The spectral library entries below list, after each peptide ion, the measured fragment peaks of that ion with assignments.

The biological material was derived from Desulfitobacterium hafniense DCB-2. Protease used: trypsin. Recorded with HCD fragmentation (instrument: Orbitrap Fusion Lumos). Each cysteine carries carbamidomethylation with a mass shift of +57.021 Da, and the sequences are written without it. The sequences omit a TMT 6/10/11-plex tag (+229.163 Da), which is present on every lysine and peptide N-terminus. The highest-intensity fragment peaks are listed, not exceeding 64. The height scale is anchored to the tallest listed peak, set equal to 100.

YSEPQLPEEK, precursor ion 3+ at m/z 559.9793
101.072 2 immonium Q
102.056 1 immonium E
115.088 12
175.121 1
176.161 1
188.161 1
198.125 2 PQ-CO internal
199.109 14 EP-CO internal
209.094 1 EP-H2O internal
212.141 1
226.121 17 PQ internal
227.105 11 EP internal
230.172 26 whole tag
294.184 1
356.148 2 PEE internal
357.209 3 y4-H2O 2+
365.242 4 a1
366.214 21 y4 2+
376.280 25 y1
393.237 13 b1
452.275 3 a2
462.260 3 b2-H2O
480.270 17 b2
487.313 4 y2-H2O
505.323 41 y2
515.308 2
563.308 1
573.293 2
574.293 2
579.304 1
581.319 19 a3
591.303 6 b3-H2O
608.311 2
609.314 100 b3
616.356 7 y3-H2O
634.367 41 y3
644.352 1
695.399 2
705.383 1
706.368 16 b4
713.409 2 y4-H2O
723.394 11
730.418 1
731.420 82 y4
743.419 1
788.421 1
806.432 27 a5
816.416 2 b5-H2O
833.428 1
834.427 60 b5
844.505 4 y5
902.492 1
919.516 7 a6
947.512 5 b6
960.565 1
961.564 2
964.572 2
Certainty: secure